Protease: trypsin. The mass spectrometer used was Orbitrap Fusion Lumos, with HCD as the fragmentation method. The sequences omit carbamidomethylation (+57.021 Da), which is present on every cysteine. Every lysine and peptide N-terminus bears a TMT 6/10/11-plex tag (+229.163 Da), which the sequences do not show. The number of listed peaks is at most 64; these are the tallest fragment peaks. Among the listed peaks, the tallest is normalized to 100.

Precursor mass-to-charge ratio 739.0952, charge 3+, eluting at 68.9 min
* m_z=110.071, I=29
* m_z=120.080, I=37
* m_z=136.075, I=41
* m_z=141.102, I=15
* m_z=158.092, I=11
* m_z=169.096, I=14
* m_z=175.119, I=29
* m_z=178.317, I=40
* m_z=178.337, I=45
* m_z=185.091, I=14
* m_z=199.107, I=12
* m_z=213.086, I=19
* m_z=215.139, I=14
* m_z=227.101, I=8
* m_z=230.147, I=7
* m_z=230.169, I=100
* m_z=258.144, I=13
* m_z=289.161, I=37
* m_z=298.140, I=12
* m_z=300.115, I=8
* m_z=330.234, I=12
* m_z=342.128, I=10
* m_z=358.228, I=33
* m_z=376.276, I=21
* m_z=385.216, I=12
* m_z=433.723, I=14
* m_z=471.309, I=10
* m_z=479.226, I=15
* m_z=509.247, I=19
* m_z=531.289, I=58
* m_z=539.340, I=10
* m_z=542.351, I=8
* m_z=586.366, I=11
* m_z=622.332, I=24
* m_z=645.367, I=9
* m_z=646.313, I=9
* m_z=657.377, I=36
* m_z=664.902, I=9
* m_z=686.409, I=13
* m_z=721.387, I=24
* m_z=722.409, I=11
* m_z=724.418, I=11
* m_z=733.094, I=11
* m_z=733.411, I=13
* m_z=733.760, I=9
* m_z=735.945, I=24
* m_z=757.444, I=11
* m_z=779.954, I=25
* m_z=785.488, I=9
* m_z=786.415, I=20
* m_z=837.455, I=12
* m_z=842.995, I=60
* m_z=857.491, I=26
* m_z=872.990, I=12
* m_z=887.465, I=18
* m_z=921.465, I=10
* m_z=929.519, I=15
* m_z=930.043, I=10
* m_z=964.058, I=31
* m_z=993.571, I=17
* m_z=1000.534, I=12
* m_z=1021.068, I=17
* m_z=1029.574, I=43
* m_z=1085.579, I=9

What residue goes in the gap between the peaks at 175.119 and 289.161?
The distance between the peaks is 114.042, which fits the residue mass of asparagine (N), 114.043.

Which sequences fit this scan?
QLADETLLKVDLENR, 99%

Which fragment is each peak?
175.119 (y1); 289.161 (y2); 531.289 (y4); 646.313 (y5); 664.902 (y9 2+); 779.954 (y11 2+); 837.455 (y12 2+); 872.990 (y13 2+); 929.519 (y14 2+); 358.228 (b1); 471.309 (b2); 542.351 (b3); 657.377 (b4); 786.415 (b5); 887.465 (b6); 1000.534 (b7); 735.945 (b9 2+); 785.488 (b10 2+); 842.995 (b11 2+); 964.058 (b13 2+); 1021.068 (b14 2+); 158.092 (y1-NH3); 330.234 (a1); 733.094 (parent-H2O 3+); 733.411 (parent-NH3 3+); 215.139 (int(TL)); 230.169 (whole tag)